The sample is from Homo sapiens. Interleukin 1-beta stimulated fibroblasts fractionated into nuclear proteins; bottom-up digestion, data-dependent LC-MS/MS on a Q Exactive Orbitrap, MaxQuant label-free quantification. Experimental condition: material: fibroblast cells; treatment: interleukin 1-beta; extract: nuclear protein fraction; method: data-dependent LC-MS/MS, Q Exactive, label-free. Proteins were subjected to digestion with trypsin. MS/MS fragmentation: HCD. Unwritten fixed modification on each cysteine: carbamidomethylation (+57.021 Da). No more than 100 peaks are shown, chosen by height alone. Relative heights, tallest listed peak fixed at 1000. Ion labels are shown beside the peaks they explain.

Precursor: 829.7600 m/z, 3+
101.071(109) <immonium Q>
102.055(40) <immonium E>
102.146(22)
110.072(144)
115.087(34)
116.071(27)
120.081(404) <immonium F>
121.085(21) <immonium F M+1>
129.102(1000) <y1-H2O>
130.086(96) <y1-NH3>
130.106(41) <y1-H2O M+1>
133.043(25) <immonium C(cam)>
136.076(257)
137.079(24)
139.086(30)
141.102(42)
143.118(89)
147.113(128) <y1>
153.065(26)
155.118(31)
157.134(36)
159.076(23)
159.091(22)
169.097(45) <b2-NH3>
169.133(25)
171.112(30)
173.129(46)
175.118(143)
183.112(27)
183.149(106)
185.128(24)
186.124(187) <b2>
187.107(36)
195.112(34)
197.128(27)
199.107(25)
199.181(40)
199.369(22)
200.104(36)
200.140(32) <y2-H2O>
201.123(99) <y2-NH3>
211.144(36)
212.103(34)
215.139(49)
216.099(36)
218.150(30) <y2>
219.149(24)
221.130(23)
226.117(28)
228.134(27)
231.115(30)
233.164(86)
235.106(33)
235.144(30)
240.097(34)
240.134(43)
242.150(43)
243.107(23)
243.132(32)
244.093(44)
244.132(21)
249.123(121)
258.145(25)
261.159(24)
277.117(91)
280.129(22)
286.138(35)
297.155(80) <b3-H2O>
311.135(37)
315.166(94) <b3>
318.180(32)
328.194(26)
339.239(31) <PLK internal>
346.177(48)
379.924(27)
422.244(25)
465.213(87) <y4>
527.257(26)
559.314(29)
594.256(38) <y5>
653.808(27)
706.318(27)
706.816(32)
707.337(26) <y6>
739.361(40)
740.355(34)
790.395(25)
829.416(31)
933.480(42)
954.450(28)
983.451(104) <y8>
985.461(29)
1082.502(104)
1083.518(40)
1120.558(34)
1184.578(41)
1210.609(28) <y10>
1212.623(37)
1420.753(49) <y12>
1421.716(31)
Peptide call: GKEFEFSQLPLKVEFLECSAK selected as M+1
Probability: 90%
Modified residues: only the fixed ones; Formula: C114H176N26O34S; Theoretical neutral mass: 2485.2563 Da; Explained intensity: 46%; Backbone bonds with an ion: 10 of 20; Protein match: Signal recognition particle receptor subunit beta (SRPRB, Q9Y5M8); Organism: Homo sapiens; Stretches of unproven order: G1-K2, F4-L9, P10-L11, K12-V13, E14-F15, C18-S19